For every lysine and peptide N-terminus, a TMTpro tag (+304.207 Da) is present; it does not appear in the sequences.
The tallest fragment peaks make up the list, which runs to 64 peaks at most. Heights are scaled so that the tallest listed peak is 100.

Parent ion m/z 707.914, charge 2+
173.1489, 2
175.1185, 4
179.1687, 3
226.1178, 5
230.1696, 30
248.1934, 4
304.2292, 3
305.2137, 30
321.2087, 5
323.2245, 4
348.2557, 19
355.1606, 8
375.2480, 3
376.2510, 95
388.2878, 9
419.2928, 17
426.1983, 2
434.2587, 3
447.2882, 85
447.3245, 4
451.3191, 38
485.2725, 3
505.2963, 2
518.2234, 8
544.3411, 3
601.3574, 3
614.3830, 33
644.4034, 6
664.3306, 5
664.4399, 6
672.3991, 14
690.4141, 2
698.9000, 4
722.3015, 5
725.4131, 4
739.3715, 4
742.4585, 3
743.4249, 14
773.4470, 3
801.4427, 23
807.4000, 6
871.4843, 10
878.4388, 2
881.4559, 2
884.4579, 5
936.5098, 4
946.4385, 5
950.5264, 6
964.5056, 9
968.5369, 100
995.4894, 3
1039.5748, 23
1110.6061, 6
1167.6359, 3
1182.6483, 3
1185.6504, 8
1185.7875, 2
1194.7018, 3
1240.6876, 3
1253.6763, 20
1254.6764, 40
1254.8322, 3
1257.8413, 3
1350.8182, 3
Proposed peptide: AAPGAEYK (prob. 0.99)
PTMs: only the fixed ones | Molecular formula: C52[13C]14H105N11[15N]4O18 | Bond coverage: 7 of 7 | Residues whose order the peaks leave open: none
Fragment assignments:
173.1489, 2 unassigned
175.1185, 4 unassigned
179.1687, 3 unassigned
226.1178, 5 int(APG)
230.1696, 30 unassigned
248.1934, 4 unassigned
304.2292, 3 unassigned
305.2137, 30 tag ion
321.2087, 5 unassigned
323.2245, 4 unassigned
348.2557, 19 a_1
355.1606, 8 int(PGAE)
375.2480, 3 unassigned
376.2510, 95 b_1
388.2878, 9 unassigned
419.2928, 17 a_2
426.1983, 2 unassigned
434.2587, 3 unassigned
447.2882, 85 b_2
447.3245, 4 unassigned
451.3191, 38 y_1
485.2725, 3 unassigned
505.2963, 2 unassigned
518.2234, 8 int(PGAEY)
544.3411, 3 b_3
601.3574, 3 b_4
614.3830, 33 y_2
644.4034, 6 a_5
664.3306, 5 unassigned
664.4399, 6 unassigned
672.3991, 14 b_5
690.4141, 2 unassigned
698.9000, 4 unassigned
722.3015, 5 unassigned
725.4131, 4 y_3-H2O
739.3715, 4 unassigned
742.4585, 3 unassigned
743.4249, 14 y_3
773.4470, 3 a_6
801.4427, 23 b_6
807.4000, 6 unassigned
871.4843, 10 y_5
878.4388, 2 unassigned
881.4559, 2 unassigned
884.4579, 5 unassigned
936.5098, 4 a_7
946.4385, 5 unassigned
950.5264, 6 y_6-H2O
964.5056, 9 b_7
968.5369, 100 y_6
995.4894, 3 unassigned
1039.5748, 23 y_7
1110.6061, 6 unassigned
1167.6359, 3 unassigned
1182.6483, 3 unassigned
1185.6504, 8 unassigned
1185.7875, 2 unassigned
1194.7018, 3 unassigned
1240.6876, 3 unassigned
1253.6763, 20 unassigned
1254.6764, 40 unassigned
1254.8322, 3 unassigned
1257.8413, 3 unassigned
1350.8182, 3 unassigned

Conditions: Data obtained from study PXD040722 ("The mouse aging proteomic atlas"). Organism(s): Mus musculus. The sample: strain: C57BL/6J; genotype: wild type; mixed in run: ages 6, 15, 24 and 30 months. Enzymatic digestion was performed using trypsin. Mass spectrometer used: Orbitrap Fusion Lumos.